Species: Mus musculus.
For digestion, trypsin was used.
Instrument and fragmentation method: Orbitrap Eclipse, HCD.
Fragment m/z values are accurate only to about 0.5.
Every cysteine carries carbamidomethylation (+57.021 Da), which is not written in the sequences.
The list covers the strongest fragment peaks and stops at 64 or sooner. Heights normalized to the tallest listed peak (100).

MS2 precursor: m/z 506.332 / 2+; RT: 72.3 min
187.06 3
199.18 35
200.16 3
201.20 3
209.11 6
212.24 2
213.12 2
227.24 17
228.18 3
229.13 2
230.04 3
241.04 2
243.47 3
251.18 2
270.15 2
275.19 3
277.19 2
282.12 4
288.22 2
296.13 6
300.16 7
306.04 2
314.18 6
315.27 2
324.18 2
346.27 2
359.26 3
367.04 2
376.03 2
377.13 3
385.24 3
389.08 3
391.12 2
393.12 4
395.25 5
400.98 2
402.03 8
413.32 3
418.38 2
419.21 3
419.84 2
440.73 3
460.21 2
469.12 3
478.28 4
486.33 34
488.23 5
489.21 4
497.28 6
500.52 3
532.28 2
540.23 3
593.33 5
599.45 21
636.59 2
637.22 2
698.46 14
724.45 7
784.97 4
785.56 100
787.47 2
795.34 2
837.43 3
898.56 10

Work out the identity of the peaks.
y2 +IR at 288.22; y4 +PT at 486.33; y5 +L at 599.45; y6 +V at 698.46; y7 +S at 785.56; y8 +L at 898.56; b2 +LL at 227.24; b3 +S at 314.18; b4 +V at 413.32; b7 +LPT at 724.45; b2-H2O at 209.11; b3-H2O at 296.13; b4-H2O at 395.25; a2 at 199.18

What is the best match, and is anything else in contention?
LLSVLPTIR - 0.99

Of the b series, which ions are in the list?
b2, b3, b4 and b7.